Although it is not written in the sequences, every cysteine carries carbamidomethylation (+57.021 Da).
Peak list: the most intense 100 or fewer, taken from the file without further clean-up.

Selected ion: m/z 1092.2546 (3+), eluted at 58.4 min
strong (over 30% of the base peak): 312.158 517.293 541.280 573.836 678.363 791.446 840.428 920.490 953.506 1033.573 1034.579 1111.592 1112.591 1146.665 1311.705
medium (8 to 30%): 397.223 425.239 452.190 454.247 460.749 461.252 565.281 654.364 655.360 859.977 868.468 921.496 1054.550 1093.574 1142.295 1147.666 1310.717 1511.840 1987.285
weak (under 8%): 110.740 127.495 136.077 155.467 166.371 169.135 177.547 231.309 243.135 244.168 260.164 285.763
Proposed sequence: HAQDLILEIIYTEPVDLSLGTLGEISGHQL
Conf.: almost certain
Other possibilities: n/a
PTMs: none | Monoisotopic mass: 3273.7133 Da | Intensity explained: 89% | Bond coverage: 18 of 29 | Protein match: Phytanoyl-CoA hydroxylase-interacting protein (PHYHIP, Q92561) | Residues: 278-307 | Taxon: Homo sapiens | Order not shown by the fragments: H1-D4, Y11-V15, D16-L17, S18-L19, G23-E24, Q29-L30
What each peak is:
mz,ion
136.077,immonium Y
243.135,y2-NH3
260.164,y2
312.158,internal PVD
397.223,y3
452.190,b4
454.247,y4
460.749,b8 2+
461.252,b8 2+ isotope
517.293,b9 2+
541.280,y5
565.281,b5
573.836,b10 2+
654.364,y6
678.363,b6
791.446,b7
840.428,y8
859.977,b15-NH3 2+
868.468,b15 2+
920.490,b8
921.496,b8 isotope
953.506,y9
1033.573,b9
1034.579,b9 isotope
1054.550,y10
1111.592,y11
1112.591,y11 isotope
1146.665,b10
1147.666,b10 isotope
1311.705,y13

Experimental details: The biological material was derived from Homo sapiens. Fragment ions were generated by HCD.